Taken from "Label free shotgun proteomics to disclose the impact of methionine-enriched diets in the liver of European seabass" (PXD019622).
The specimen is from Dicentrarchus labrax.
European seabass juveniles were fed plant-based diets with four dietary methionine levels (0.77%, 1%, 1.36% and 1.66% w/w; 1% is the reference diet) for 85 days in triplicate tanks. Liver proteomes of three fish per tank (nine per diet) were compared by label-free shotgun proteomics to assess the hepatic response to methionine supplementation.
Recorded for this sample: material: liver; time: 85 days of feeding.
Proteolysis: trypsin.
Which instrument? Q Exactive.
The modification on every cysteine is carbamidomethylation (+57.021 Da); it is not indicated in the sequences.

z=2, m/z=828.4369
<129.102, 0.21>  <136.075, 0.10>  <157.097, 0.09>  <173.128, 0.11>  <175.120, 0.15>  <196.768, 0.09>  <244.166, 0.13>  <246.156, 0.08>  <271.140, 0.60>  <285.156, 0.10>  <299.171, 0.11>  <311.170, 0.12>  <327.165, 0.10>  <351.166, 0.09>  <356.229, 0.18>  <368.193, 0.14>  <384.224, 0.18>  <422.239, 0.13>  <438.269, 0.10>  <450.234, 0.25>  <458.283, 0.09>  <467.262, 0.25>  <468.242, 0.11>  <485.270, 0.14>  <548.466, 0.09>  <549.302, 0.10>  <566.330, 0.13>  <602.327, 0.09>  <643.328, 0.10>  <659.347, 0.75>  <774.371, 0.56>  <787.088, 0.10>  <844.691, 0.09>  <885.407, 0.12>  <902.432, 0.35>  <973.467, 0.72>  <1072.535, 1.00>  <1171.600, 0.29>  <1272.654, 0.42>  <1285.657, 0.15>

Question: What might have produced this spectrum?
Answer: VGNLTVVAQDGENLAR - 99%

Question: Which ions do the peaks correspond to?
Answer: 1072.535 (y10), 659.347 (y6), 973.467 (y9), 271.140 (b3), 774.371 (y7), 1272.654 (y12), 902.432 (y8), 1171.600 (y11), 467.262 (b5-H2O), 129.102 (a2), 384.224 (b4), 356.229 (a4), 175.120 (y1), 485.270 (b5), 566.330 (b6-H2O), 885.407 (y8-NH3), 468.242 (b5-NH3), 299.171 (VAQ internal), 285.156 (GNL internal), 157.097 (b2), 602.327 (y5), 246.156 (y2)

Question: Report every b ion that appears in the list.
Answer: b2, b3, b4 and b5.